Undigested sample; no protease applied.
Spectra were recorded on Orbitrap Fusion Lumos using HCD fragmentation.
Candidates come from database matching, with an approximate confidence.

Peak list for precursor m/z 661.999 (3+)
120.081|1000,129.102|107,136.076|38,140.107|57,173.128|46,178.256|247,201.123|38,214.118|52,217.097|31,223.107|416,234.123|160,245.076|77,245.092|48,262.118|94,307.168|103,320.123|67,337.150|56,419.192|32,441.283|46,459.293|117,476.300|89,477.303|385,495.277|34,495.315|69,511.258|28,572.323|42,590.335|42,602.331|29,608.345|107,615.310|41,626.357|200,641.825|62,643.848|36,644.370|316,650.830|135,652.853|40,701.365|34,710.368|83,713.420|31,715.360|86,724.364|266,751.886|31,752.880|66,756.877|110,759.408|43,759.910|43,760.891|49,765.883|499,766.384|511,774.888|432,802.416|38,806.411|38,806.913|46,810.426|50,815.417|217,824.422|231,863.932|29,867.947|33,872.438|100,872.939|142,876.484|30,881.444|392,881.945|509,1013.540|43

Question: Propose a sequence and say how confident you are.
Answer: EDVKKLYHSEAFTVNFG
How sure: 0.99

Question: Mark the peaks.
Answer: imm(F) = 120.081 | b13-H2O^2 M+1 = 766.384 | b15^2 M+1 = 881.945 | b13-H2O^2 = 765.883 | b13^2 = 774.888 | y2 = 223.107 | b15^2 = 881.444 | b12^2 = 724.364 | b14^2 = 824.422 | b14-H2O^2 = 815.417 | internal NF-CO = 234.123 | b15-NH3^2 = 872.939 | b11^2 = 650.830 | y13^2 = 756.877 | b15-H2O^2 = 872.438 | internal NF = 262.118 | b12-H2O^2 = 715.360 | b2 = 245.076 | y3-NH3 = 320.123 | b11-H2O^2 = 641.825 | y3 = 337.150 | internal VN = 214.118 | internal TV-CO = 173.128 | b8 = 1013.540 | b10^2 = 615.310 | internal TV = 201.123 | imm(Y) = 136.076 | y4-NH3 = 419.192 | b6 = 713.420 | b7 = 876.484

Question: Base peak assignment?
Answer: m/z 120.081 is assigned as imm(F), that is, the immonium ion of phenylalanine.

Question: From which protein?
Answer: Alpha-1-antitrypsin (SERPINA1, P01009), residues 156 to 172.

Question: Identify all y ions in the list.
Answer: y2, y3 and y13.